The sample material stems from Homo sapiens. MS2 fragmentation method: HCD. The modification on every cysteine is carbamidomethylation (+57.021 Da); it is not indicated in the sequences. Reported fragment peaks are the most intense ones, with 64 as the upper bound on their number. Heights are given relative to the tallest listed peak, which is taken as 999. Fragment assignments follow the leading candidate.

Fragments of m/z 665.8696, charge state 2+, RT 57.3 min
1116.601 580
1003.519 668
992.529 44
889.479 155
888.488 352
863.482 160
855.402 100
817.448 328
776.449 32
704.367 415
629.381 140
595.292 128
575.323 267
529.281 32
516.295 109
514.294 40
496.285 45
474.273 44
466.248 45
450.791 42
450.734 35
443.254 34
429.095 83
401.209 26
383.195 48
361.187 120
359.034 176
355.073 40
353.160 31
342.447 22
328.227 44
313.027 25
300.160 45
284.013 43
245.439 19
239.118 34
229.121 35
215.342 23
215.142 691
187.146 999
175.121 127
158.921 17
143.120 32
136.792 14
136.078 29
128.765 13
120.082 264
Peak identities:
  175.12 y1
  361.19 y3
  474.27 y4
  575.32 y5
  704.37 y6
  817.45 y7
  888.49 y8
  1003.52 y9
  1116.60 y10
  215.14 b2
  328.23 b3
  443.25 b4
  514.29 b5
  496.29 b5-H2O
  187.15 a2
  229.12 int LD
  300.16 int LDA
  401.21 int ETLG
Candidates:
  TLLDALETLGER (0.99)
Modifications: none; Molecular formula: C57H99N15O21; Precursor mass error: +8.0 ppm; Matched intensity: 72%; Backbone bonds with an ion: 9 of 11; Source protein: Tumor necrosis factor receptor superfamily member 10B (TNFRSF10B, O14763); Position in protein: 401-412; Taxon: Homo sapiens